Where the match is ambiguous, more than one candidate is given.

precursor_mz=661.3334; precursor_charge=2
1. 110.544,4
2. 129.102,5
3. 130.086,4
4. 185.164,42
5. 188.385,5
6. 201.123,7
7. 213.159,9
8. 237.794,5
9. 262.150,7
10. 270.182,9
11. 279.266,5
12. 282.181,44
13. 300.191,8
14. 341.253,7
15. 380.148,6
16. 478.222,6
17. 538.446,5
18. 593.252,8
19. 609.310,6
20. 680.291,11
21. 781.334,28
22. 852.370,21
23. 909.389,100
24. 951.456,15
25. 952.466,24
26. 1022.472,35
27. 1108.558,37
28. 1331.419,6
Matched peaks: internal VI-CO = 185.16 | b2 = 201.12 | internal VI = 213.16 | y2 = 262.15 | internal VIG = 270.18 | b3-H2O = 282.18 | b3 = 300.19 | y4 = 478.22 | y5 = 593.25 | y6 = 680.29 | y7 = 781.33 | y8 = 852.37 | y9 = 909.39 | y10 = 1022.47
Leading candidate: LSVIGATSDSESR
Estimated confidence: 0.99
Modified residues: none
Monoisotopic mass: 1320.6521 Da
Precursor mass error: +0.1 ppm
Cleavages seen: 9 of 12
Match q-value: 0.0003
Observed mass: 1320.652 Da
Stretches of unproven order: L1-S2, S10-E11, S12-R13

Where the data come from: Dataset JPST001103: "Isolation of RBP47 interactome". The biological source of the sample is Arabidopsis thaliana. Recorded for this sample: material: leaf; extract: anti-GFP immunoprecipitate, on-bead tryptic digest. The proteins underwent trypsin digestion. Instrument used: LTQ Orbitrap.